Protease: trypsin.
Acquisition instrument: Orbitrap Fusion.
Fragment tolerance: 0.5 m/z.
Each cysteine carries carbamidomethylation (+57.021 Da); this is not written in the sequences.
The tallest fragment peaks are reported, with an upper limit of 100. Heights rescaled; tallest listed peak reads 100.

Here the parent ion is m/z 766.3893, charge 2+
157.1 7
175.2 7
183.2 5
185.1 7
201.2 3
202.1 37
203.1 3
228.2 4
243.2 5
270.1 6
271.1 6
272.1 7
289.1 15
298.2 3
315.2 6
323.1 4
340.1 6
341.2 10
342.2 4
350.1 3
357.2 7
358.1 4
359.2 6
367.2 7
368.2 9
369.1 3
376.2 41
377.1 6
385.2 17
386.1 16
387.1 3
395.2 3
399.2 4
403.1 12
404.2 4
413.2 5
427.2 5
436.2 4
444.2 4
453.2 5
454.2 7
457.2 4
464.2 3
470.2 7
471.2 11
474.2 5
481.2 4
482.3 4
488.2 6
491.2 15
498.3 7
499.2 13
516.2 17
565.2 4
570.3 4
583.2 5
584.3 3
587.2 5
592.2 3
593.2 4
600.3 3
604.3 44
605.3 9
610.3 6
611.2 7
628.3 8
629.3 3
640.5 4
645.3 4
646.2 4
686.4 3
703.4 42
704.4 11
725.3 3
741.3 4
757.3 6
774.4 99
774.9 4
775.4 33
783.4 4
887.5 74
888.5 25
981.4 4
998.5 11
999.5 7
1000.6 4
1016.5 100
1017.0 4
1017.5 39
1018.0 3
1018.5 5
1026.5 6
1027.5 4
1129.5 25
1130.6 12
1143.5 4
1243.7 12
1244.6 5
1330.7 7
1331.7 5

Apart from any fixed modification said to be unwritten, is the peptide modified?
The answer is no.

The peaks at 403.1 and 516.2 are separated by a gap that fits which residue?
Observed 113.1, residue mass 113.1, matched to leucine or isoleucine (L/I).

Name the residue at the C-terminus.
Residue: arginine (R).

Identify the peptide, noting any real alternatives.
SNSNIEIAVLDSNR
How sure: 99%
Other possibilities: nothing close

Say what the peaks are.
1016.5	y_9
774.4	y_7
887.5	y_8
604.3	y_5
703.4	y_6
376.2	y_3
202.1	b_2
888.5	y_8 13C
1129.5	y_10
385.2	b_4-H2O
516.2	b_5
491.2	y_4
289.1	b_3 or y_2
499.2	b_5-NH3
1130.6	y_10 13C
1243.7	y_11
403.1	b_4
998.5	y_9-H2O
704.4	y_6 13C
605.3	y_5 13C
628.3	b_6-NH3
157.1	y_1-H2O
1330.7	y_12
498.3	b_5-H2O
185.1	b_2-NH3
175.2	y_1
377.1	y_3 13C
359.2	y_3-NH3
488.2	a_5
587.2	y_5-NH3
474.2	y_4-NH3
1244.6	y_11 13C
1331.7	y_12 13C
404.2	b_4 13C
645.3	b_6
741.3	b_7-NH3
629.3	b_6-NH3 13C
686.4	y_6-NH3

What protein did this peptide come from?
Peptidase-like (Tery_0783, Q117X1), residues 187 to 200.